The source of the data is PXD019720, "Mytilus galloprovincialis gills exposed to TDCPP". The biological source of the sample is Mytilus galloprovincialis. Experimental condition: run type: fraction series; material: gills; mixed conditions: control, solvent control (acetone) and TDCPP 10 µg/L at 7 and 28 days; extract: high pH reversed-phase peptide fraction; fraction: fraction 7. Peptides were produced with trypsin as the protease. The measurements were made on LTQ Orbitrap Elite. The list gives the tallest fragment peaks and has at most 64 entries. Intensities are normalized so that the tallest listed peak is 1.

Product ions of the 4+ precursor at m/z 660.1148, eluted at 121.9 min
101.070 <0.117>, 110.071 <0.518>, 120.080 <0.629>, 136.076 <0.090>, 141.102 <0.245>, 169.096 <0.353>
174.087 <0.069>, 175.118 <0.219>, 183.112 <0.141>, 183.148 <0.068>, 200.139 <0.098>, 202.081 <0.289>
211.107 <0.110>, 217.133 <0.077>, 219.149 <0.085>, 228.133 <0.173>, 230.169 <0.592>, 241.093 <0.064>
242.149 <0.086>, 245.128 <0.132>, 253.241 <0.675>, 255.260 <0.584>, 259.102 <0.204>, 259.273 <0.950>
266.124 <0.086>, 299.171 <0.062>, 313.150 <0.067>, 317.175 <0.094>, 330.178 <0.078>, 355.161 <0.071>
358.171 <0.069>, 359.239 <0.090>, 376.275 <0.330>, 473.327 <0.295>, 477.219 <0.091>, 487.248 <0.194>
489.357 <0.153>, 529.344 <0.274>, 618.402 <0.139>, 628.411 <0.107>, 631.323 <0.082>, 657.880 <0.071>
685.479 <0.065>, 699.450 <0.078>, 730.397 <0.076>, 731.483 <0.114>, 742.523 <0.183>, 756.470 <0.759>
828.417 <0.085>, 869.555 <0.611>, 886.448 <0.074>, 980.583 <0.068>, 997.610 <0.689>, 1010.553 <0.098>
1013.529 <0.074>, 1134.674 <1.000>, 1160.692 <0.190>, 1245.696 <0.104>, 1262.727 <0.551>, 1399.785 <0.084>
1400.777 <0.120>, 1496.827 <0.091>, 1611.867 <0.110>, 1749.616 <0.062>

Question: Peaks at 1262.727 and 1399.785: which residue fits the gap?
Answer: The spacing of 137.058 matches histidine (H), whose residue mass is 137.059.

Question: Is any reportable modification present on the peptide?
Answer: No, there is none to report.

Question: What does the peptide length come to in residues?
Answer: The peptide is 26 residues long.

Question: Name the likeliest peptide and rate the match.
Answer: INSGVFPALQGGPHQHQIGAVAVALR (0.99)

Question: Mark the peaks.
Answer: y(1) = 175.118; y(3) = 359.239; y(5) = 529.344; y(6) = 628.411; y(7) = 699.450; y(8) = 756.470; y(9) = 869.555; y(10) = 997.610; y(11) = 1134.674; y(12) = 1262.727; y(13) = 1399.785; y(14) = 1496.827; y(20)^2 = 1010.553; b(2) = 228.133; y(10)-NH3 = 980.583; y(12)-NH3 = 1245.696; b(2)-NH3 = 211.107; b(4)-NH3 = 355.161; a(2) = 200.139; int PA-CO = 141.102; int PA = 169.096; int NS-CO = 174.087; int NS = 202.081; int FP-CO = 217.133; int NSG-H2O = 241.093; int LQ = 242.149; int FP = 245.128; int NSG = 259.102; int HQ = 266.124; int LQG = 299.171; int NSGV = 358.171; imm. Q = 101.070; imm. H = 110.071; imm. F = 120.080; y(13) M+1 = 1400.777

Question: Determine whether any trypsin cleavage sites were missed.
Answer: No.

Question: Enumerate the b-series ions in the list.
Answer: b2.